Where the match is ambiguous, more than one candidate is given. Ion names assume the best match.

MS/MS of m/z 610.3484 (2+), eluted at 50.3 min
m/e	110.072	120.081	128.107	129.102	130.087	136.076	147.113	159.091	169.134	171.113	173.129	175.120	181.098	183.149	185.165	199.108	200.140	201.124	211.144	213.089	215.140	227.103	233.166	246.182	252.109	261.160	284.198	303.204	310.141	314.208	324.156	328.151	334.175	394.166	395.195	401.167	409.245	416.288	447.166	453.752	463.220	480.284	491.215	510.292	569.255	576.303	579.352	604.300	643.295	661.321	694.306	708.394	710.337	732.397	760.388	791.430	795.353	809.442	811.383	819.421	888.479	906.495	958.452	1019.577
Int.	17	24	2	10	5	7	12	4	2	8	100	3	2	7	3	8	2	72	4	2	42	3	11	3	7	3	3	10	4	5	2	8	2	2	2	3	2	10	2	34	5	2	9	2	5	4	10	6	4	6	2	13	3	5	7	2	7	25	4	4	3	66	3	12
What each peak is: 147.11 = y1 | 246.18 = y2 | 303.20 = y3 | 416.29 = y4 | 579.35 = y5 | 708.39 = y6 | 809.44 = y7 | 906.50 = y8 | 453.75 = y8(2+) | 1019.58 = y9 | 510.29 = y9(2+) | 201.12 = b2 | 314.21 = b3 | 129.10 = y1-18 | 130.09 = y1-17 | 791.43 = y7-18 | 888.48 = y8-18 | 173.13 = a2 | 171.11 = int LG | 181.10 = int PT-18 | 183.15 = int LP-28 | 199.11 = int PT | 211.14 = int LP | 310.14 = int PTE-18 | 328.15 = int PTE | 334.18 = int YLG | 463.22 = int EYLG | 491.22 = int PTEY | 604.30 = int PTEYL | 661.32 = int PTEYLG | 136.08 = imm Y
Ranking:
1. SILPTEYLGVK 0.99
Mods: none | Theoretical neutral mass: 1218.6860 Da | Precursor mass error: -3.1 ppm | Matched intensity: 71% | Measured neutral mass: 1218.682 Da

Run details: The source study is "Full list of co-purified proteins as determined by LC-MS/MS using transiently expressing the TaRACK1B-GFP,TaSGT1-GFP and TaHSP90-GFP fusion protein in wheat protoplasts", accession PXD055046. The sample derives from Triticum aestivum. Sample conditions: material: protoplasts; genotype: transient expression of TaSGT1-GFP; treatment: bait TaSGT1-GFP; time: 16 h after transfection; extract: immunoprecipitation eluate. Proteolysis was carried out with trypsin. Peptides were fragmented with HCD.